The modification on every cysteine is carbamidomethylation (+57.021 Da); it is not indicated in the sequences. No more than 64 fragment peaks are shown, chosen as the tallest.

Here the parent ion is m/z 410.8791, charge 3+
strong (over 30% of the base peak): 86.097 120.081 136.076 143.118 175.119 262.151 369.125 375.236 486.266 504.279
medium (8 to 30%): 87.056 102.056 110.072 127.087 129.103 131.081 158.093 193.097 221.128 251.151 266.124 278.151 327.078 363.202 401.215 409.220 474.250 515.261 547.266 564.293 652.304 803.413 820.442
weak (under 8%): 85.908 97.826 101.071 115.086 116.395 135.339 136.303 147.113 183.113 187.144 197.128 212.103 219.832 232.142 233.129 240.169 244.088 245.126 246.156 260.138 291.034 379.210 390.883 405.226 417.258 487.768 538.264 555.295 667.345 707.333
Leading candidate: IHQQGYEISR
Estimated confidence: confident, 99%
Other candidates: none in contention
PTMs: none
Calculated mass: 1229.6153 Da
Error: +0.2 ppm
Neutral mass: 1229.615 Da
Identified fragments:
y1 +R	175.119
y2 +S	262.151
y3 +I	375.236
y4 +E	504.279
y5 +Y	667.345
b2 +IH	251.151
b3 +Q	379.210
b5 +QG	564.293
y1-NH3	158.093
y2-NH3	245.126
y4-H2O	486.266
y6-NH3	707.333
b5-NH3	547.266
int. HQ	266.124
L/I immonium	86.097
Q immonium	101.071
E immonium	102.056
H immonium	110.072
Y immonium	136.076

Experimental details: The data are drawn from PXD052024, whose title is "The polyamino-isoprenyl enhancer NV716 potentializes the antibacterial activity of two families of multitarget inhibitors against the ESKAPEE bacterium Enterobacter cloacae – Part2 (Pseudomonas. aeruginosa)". The material is from Pseudomonas aeruginosa BWHPSA046. Sample conditions: strain: PAO1; material: total cell lysate; extract: streptavidin enrichment of desthiobiotin-clicked proteins. The peptides come from proteins digested with trypsin. Acquisition instrument: Q Exactive Plus. Fragments with a clear isotope pattern were recalculated as singly charged ions.